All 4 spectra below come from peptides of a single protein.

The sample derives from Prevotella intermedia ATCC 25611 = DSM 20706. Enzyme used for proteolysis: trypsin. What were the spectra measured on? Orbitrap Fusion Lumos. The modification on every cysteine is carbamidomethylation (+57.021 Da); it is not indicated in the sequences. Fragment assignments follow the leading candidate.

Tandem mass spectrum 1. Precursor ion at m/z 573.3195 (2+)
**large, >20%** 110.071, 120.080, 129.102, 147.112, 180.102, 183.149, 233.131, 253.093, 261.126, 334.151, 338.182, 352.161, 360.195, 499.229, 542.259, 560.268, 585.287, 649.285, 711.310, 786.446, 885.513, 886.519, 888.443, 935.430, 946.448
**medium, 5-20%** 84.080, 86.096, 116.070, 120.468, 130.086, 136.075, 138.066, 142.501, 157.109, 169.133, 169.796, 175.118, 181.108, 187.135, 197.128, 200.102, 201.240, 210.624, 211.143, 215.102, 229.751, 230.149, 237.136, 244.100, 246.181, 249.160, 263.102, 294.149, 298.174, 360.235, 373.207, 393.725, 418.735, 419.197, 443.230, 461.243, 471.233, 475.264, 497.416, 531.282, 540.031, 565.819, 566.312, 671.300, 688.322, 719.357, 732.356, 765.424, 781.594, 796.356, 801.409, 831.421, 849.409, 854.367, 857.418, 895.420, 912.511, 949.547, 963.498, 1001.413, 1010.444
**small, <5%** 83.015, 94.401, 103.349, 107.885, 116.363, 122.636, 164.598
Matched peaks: 786.446 y7, 261.126 b2, 233.131 a2, 886.519 y8 M+1, 885.513 y8, 360.195 b3, 86.096 immonium L/I, 360.235 y3, 393.725 y7 2+, 175.118 y1, 197.128 b2-CH4SO, 84.080 immonium K-NH3, 475.264 y4, 157.109 y1-H2O
First choice: IM[+15.9949]VPITDGKR (probable)

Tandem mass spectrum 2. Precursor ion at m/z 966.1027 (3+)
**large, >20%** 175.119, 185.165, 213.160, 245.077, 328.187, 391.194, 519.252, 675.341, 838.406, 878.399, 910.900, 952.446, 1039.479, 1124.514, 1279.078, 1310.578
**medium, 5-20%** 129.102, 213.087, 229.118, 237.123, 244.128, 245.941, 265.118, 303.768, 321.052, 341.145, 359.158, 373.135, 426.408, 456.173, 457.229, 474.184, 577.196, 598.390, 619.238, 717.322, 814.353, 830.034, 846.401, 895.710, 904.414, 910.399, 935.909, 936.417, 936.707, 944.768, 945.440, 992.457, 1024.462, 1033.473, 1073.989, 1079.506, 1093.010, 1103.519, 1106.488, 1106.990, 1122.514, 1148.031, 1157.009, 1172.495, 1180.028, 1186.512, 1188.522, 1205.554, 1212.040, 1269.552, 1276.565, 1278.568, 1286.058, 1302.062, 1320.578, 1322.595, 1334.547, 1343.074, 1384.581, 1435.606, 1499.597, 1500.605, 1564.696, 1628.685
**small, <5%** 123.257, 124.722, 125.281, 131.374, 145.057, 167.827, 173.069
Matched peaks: 185.165 a2, 675.341 y6, 328.187 b3, 952.446 y8, 838.406 y7, 213.160 b2, 878.399 y15-CH4SO 2+, 1039.479 y9, 910.900 y15 2+ M+1, 519.252 y4, 391.194 y3, 175.119 y1, 1269.552 y11-CH4SO, 1122.514 y10-CH4SO, 373.135 int DEQ, 1500.605 y13-CH4SO M+1, 474.184 int DEQT, 1024.462 y17 2+, 992.457 y17-CH4SO 2+, 1499.597 y13-CH4SO, 910.399 y15 2+, 1186.512 y10, 341.145 int EQT-H2O, 1384.581 y12-CH4SO, 359.158 int EQT, 944.768 p-CH4SO 3+, 457.229 b4
First choice: VIDEQTYIDKKDDM[+15.9949]M[+15.9949]SNYGVQSER (confident)

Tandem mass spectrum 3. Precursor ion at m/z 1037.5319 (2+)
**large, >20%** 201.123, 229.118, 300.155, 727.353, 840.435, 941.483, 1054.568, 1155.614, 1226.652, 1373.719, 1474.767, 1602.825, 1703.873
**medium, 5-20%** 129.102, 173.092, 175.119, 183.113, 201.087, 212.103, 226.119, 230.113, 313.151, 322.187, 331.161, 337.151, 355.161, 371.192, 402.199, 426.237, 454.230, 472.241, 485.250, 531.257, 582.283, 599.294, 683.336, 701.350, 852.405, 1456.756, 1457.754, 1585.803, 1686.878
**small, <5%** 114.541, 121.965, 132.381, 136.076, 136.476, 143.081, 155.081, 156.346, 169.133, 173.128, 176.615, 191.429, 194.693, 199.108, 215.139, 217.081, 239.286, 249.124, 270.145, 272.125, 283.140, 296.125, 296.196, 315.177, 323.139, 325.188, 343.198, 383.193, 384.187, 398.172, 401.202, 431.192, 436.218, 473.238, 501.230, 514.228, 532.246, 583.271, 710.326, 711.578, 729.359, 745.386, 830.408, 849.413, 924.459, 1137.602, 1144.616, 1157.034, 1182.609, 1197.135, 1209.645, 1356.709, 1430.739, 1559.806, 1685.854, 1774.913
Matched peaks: 1226.652 y10, 1373.719 y11, 941.483 y7, 1474.767 y12, 1155.614 y9, 300.155 b3, 229.118 b2, 1054.568 y8, 1602.825 y13, 1703.873 y14, 840.435 y6, 727.353 y5, 201.123 a2, 371.192 b4, 599.294 y4, 230.113 int TQ, 175.119 y1, 1585.803 y13-NH3, 454.230 b5-H2O, 212.103 int TQ-H2O, 313.151 int TQT-H2O, 485.250 y3, 322.187 y2, 331.161 int TQT, 683.336 b7-H2O, 582.283 b6-H2O, 1457.754 b14-H2O, 1456.756 y12-H2O, 173.092 int AT, 201.087 int EA, 701.350 b7, 472.241 b5, 402.199 int ATQT, 272.125 int EAA, 1774.913 y15, 583.271 b6-NH3, 830.408 b8-H2O, 924.459 y7-NH3, 155.081 int AT-H2O, 1685.854 y14-H2O, 249.124 int TF, 1137.602 y9-H2O, 710.326 y5-NH3, 215.139 int TI, 343.198 a4, 143.081 int AA, 136.076 immonium Y
First choice: VEAATQTFATITLQNYFR (confident)

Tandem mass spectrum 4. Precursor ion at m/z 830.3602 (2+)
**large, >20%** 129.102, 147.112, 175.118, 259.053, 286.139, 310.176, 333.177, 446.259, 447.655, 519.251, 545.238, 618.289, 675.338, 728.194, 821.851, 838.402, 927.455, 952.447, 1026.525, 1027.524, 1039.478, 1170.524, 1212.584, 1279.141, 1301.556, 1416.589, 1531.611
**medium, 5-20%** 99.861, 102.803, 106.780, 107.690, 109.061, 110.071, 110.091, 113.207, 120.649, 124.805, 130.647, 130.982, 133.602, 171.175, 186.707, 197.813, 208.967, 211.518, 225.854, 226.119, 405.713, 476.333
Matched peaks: 1039.478 y9, 952.447 y8, 1170.524 y10, 1531.611 y13, 675.338 y6, 1416.589 y12, 838.402 y7, 821.851 p-NH3 2+, 1301.556 y11, 175.118 y1, 519.251 y4, 226.119 b2-H2O
First choice: KDDMMSNYGVQSER (confident)

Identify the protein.
Protein translocase subunit SecA (secA, A0A0T7APW0).

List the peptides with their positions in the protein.
VIDEQTYIDKKDDMMSNYGVQSER (479-502), KDDMMSNYGVQSER (489-502), VEAATQTFATITLQNYFR (561-578), IMVPITDGKR (935-944).

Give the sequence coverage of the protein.
The peptides include 52 of the 1118 residues of the protein (5%).